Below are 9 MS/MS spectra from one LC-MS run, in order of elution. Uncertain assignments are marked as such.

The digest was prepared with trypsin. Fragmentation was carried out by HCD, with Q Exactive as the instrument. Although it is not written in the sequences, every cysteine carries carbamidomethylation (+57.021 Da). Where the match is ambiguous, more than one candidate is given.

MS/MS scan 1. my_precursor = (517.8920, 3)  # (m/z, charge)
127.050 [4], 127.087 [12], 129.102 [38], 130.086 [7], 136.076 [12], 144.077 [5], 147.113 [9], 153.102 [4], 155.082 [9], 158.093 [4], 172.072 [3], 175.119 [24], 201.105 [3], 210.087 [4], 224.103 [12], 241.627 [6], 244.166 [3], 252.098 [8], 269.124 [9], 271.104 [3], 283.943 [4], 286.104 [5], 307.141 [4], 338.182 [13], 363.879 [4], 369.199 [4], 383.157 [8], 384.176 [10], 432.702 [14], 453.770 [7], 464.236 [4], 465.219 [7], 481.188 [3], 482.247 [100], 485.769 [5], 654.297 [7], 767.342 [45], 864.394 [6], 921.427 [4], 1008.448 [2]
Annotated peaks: 482.25 is y4 | 767.34 is y7 | 175.12 is y1 | 432.70 is y8++ | 127.09 is GP-CO internal | 384.18 is y7++ | 269.12 is b3 | 155.08 is GP internal | 383.16 is PP(+15.99)GD internal | 252.10 is b3-NH3 | 654.30 is y6 | 465.22 is y4-NH3 | 241.63 is y4++ | 864.39 is y8 | 286.10 is P(+15.99)GD internal | 144.08 is a2 | 369.20 is y3 | 158.09 is y1-NH3 | 464.24 is y4-H2O | 172.07 is b2 | 1008.45 is y10
Peptide call: NGPMGSSGPP(+15.99)GDP(+15.99)GHR
Confidence in the match: 75%
Runners-up: something unlisted, 25%

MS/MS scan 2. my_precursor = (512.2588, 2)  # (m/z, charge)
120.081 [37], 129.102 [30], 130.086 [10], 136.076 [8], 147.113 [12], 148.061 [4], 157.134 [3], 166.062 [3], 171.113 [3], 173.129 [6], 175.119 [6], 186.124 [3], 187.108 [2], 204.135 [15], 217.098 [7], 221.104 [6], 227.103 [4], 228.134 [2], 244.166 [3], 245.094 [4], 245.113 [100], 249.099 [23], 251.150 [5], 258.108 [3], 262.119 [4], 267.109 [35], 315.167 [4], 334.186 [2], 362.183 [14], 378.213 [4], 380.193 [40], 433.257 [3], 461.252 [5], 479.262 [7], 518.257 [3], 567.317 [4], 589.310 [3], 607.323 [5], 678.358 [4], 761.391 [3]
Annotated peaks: 245.11 is y2 | 380.19 is b3 | 267.11 is b2 | 249.10 is b2-H2O | 362.18 is b3-H2O | 479.26 is b4 | 461.25 is b4-H2O | 607.32 is b5 | 251.15 is HL internal | 227.10 is y2-H2O | 678.36 is b6 | 148.06 is y1 | 589.31 is b5-H2O | 761.39 is b7-H2O | 228.13 is VQ internal
Peptide call: EHLVQATPE
Confidence in the match: 99%
Modifications: none

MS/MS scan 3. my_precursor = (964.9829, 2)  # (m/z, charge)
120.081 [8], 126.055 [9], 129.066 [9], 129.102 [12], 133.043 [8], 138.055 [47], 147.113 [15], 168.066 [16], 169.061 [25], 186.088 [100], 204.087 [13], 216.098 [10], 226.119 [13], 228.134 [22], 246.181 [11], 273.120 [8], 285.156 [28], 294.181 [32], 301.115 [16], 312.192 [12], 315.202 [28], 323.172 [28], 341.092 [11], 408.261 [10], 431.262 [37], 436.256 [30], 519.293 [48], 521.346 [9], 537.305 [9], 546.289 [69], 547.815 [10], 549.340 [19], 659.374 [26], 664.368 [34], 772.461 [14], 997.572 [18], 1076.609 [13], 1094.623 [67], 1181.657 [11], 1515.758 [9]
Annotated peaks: 186.09 is b2 | 546.29 is y5 | 1094.62 is y10 | 431.26 is y4 | 664.37 is PPQLLN(+0.98) internal | 436.26 is PPQL internal | 323.17 is PPQ internal | 285.16 is b3 | 659.37 is y6 | 169.06 is b2-NH3 | 228.13 is QV internal | 549.34 is PPQLL internal | 997.57 is y9 | 301.12 is N(+0.98)GQ internal | 147.11 is y1 | 772.46 is y7 | 226.12 is PQ internal | 129.10 is y1-H2O | 246.18 is y2 | 1181.66 is y11 | 216.10 is QS internal | 547.82 is y10++ | 1515.76 is y14 | 133.04 is imm C(cam)
Peptide call: GQVQSCSSPPQLLN(+0.98)GQVK at M+1
Confidence in the match: 65%
Runners-up: something unlisted, 35%

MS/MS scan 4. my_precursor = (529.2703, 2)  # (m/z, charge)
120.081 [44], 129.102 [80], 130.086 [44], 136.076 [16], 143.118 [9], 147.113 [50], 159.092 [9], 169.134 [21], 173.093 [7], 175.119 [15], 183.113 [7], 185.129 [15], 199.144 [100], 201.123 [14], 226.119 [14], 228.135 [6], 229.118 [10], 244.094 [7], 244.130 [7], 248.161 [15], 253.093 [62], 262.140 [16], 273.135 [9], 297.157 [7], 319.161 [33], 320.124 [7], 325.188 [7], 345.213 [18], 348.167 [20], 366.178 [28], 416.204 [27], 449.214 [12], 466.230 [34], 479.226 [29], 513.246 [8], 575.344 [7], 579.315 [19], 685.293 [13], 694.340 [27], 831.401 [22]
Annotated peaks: 199.14 is a2 | 129.10 is y1-H2O | 253.09 is HD internal | 147.11 is y1 | 130.09 is y1-NH3 | 120.08 is imm F | 466.23 is y4 | 319.16 is y3 | 479.23 is b4 | 366.18 is LHD internal | 694.34 is y6 | 416.20 is y7++ | 831.40 is y7 | 579.32 is y5 | 262.14 is y2 | 201.12 is DI-CO internal | 229.12 is DI internal | 513.25 is HDIF internal | 320.12 is FGD internal | 244.13 is y2-H2O
Peptide call: (+26.02)-SLHDIFGDK
Confidence in the match: 90%
Modifications: an acetaldehyde adduct on the N-terminus

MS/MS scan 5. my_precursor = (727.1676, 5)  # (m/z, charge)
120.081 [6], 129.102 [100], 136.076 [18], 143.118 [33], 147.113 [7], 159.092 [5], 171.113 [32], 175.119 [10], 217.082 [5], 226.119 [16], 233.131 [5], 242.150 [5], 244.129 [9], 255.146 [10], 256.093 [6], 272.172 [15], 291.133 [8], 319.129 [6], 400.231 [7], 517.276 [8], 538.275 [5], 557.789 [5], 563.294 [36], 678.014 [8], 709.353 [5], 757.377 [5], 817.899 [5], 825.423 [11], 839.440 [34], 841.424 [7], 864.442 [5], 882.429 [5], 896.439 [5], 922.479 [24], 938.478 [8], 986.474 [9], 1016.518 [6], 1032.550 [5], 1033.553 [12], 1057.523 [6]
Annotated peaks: 563.29 is y4 | 839.44 is y6 | 143.12 is a2 | 171.11 is b2 | 922.48 is y7-CH4SO | 136.08 is imm Y | 226.12 is QP internal | 272.17 is y2 | 175.12 is y1 | 255.15 is y2-NH3 | 244.13 is KD internal | 986.47 is y7 | 678.01 is b17+++ | 400.23 is y3 | 1016.52 is b17++ | 242.15 is IQ internal | 159.09 is imm W | 757.38 is b7 | 557.79 is y8++
Peptide call: VAVKDEDSIHWQRPEIQLQEDKM(+15.99)LYYQPR at M+1
Confidence in the match: 90%
Modifications: oxidation on M23

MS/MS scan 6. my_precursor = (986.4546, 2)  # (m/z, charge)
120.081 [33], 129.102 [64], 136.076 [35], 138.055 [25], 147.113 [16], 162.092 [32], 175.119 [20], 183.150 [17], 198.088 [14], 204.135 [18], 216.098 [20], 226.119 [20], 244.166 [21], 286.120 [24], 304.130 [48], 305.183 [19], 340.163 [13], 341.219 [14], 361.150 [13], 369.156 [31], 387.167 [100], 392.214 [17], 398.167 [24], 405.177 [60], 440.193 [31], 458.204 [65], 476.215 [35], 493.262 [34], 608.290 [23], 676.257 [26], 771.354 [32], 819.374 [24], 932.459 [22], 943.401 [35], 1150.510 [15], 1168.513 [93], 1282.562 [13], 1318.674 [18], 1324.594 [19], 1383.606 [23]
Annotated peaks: 387.17 is b3-H2O | 1168.51 is y11 | 458.20 is b4-H2O | 129.10 is y1-H2O | 405.18 is b3 | 304.13 is b2 | 943.40 is y9 | 476.22 is b4 | 136.08 is imm Y | 493.26 is y5 | 120.08 is imm F | 771.35 is y7 | 162.09 is a1 | 676.26 is PQGDYD internal | 286.12 is b2-H2O | 398.17 is PQGD internal | 1383.61 is y13 | 608.29 is y6 | 226.12 is PQ internal | 216.10 is NT internal | 305.18 is y3 | 204.14 is y2 | 392.21 is y4 | 147.11 is y1 | 1150.51 is y11-H2O | 198.09 is NT-H2O internal | 1282.56 is y12 | 340.16 is NPQ internal
Peptide call: (+42.01)-FNTAITNPQGDYDTSTGK
Confidence in the match: 90%
Modifications: acetylation on the N-terminus

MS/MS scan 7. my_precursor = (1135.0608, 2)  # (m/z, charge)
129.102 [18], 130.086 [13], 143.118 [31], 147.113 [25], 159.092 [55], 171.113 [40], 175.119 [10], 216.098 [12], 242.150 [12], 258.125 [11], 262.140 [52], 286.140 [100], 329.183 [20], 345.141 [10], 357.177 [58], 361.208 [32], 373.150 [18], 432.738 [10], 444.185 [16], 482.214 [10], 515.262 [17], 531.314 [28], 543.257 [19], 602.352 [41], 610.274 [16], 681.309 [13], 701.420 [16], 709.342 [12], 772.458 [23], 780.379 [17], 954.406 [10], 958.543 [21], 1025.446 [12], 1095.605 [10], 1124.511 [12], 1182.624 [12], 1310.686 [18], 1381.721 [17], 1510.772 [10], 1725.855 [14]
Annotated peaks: 286.14 is b3 | 357.18 is b4 | 159.09 is imm W | 262.14 is y2 | 602.35 is y6 | 171.11 is b2 | 361.21 is y3 | 143.12 is a2 | 531.31 is y5 | 147.11 is y1 | 772.46 is y8 | 958.54 is y9 | 329.18 is a4 | 543.26 is b5 | 1310.69 is y13 | 373.15 is DAW internal | 129.10 is y1-H2O | 515.26 is a5 | 1381.72 is y14 | 701.42 is y7 | 1725.86 is y17 | 130.09 is y1-NH3 | 242.15 is AVA internal | 216.10 is SQ internal | 1182.62 is y11 | 258.13 is AW internal | 1510.77 is y15 | 345.14 is SQE internal | 482.21 is ASHW internal | 1095.61 is y10
Peptide call: AVDAWSQEAGASHWAVAGLVDK at M+1
Confidence in the match: 99%
Modifications: none

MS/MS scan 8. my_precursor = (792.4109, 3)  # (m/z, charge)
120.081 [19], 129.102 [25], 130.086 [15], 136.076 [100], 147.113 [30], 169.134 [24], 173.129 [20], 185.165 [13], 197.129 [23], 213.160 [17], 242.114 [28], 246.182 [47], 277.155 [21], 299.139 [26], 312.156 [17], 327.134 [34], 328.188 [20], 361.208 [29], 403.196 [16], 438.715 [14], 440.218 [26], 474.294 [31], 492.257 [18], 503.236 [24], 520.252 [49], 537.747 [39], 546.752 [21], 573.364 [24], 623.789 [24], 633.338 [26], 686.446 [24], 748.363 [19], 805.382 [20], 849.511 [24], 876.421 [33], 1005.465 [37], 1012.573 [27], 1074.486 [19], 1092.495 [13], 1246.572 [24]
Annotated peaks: 136.08 is imm Y | 520.25 is b5 | 246.18 is y2 | 537.75 is b11-H2O++ | 1005.47 is b10 | 327.13 is YY internal | 876.42 is b9 | 474.29 is y4 | 147.11 is y1 | 361.21 is y3 | 1012.57 is y8 | 299.14 is YY-CO internal | 440.22 is YYL internal | 633.34 is b6 | 129.10 is y1-H2O | 849.51 is y7 | 169.13 is a2 | 623.79 is b13-H2O++ | 1246.57 is b13-H2O | 573.36 is y5 | 686.45 is y6 | 503.24 is b10++ | 197.13 is b2 | 277.16 is YL internal | 546.75 is b11++ | 328.19 is VLD internal | 805.38 is b8 | 748.36 is b7 | 1074.49 is b11-H2O | 492.26 is a5 | 213.16 is LV internal | 312.16 is b3 | 403.20 is b8++ | 130.09 is y1-NH3 | 438.72 is b9++ | 185.17 is LV-CO internal | 1092.50 is b11
Peptide call: (+26.02)-VADAHLDGAESATVYYLVLDVK
Confidence in the match: 90%
Modifications: an acetaldehyde adduct on the N-terminus

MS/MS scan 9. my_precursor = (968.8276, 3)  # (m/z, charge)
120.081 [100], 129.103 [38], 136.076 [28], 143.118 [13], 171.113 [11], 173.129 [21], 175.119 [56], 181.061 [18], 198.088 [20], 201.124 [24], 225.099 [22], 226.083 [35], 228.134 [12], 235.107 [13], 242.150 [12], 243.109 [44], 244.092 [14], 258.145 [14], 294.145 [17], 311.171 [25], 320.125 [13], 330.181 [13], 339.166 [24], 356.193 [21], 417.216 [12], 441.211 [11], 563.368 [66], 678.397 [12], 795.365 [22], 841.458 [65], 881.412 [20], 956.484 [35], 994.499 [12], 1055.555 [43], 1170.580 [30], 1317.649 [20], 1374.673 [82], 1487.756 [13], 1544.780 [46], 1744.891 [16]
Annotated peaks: 120.08 is imm F | 1374.67 is y11 | 563.37 is y4 | 841.46 is y6 | 175.12 is y1 | 1544.78 is y13 | 243.11 is b2 | 1055.56 is y8 | 226.08 is b2-NH3 | 956.48 is y7 | 1170.58 is y9 | 136.08 is imm Y | 201.12 is SL internal | 339.17 is b3-NH3 | 225.10 is b2-H2O | 795.37 is b7-NH3 | 173.13 is SL-CO internal | 356.19 is b3 | 881.41 is b8-H2O | 1317.65 is y10 | 1744.89 is y15 | 244.09 is QD internal | 258.15 is SLG internal | 1487.76 is y12 | 235.11 is FS internal | 320.13 is GFD internal | 143.12 is LG-CO internal | 228.13 is NI internal | 994.50 is b9-H2O | 242.15 is IQ internal | 678.40 is y5 | 171.11 is LG internal
Peptide call: QNIQDNVSLFSLGIGFDVDYDFLKR at M+1
Confidence in the match: 99%
Modifications: none